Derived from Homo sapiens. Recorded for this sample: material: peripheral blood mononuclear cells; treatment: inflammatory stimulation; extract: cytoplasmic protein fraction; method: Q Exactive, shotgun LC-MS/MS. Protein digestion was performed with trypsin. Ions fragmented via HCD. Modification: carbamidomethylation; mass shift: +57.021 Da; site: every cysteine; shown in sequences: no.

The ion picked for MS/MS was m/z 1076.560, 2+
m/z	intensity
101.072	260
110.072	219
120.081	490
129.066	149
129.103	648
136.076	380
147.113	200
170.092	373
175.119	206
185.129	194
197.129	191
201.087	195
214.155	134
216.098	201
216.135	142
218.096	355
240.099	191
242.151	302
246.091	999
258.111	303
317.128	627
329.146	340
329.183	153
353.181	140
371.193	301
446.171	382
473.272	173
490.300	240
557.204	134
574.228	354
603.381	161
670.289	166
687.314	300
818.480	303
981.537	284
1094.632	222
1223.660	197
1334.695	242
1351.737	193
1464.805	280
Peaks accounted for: 147.113 y1, 490.300 y4, 603.381 y5, 818.480 y7, 981.537 y8, 1094.632 y9, 1223.660 y10, 1351.737 y11, 1464.805 y12, 246.091 b2, 317.128 b3, 446.171 b4, 574.228 b5, 687.314 b6, 129.103 y1-H2O, 473.272 y4-NH3, 1334.695 y11-NH3, 557.204 b5-NH3, 670.289 b6-NH3, 218.096 a2, 201.087 AE internal, 214.155 QI-CO internal, 216.098 SQ internal, 216.135 SK internal, 240.099 EQ-H2O internal, 242.151 QI internal, 258.111 EQ internal, 329.146 AEQ internal, 329.183 SQI internal, 353.181 EQI-H2O internal, 371.193 EQI internal, 101.072 immonium Q, 136.076 immonium Y
Proposed peptide: NMAEQIIQEIYSQIQSKK at M+1 (prob. 0.90)
Elemental formula: C93H155N25O31S | Calculated monoisotopic mass: 2150.1042 Da | Intensity explained: 84% | Organism: Homo sapiens | Observed mass: 2151.105 Da (M+1 peak) | Order taken from the database: N1-M2, S12-Q13, Q15-K17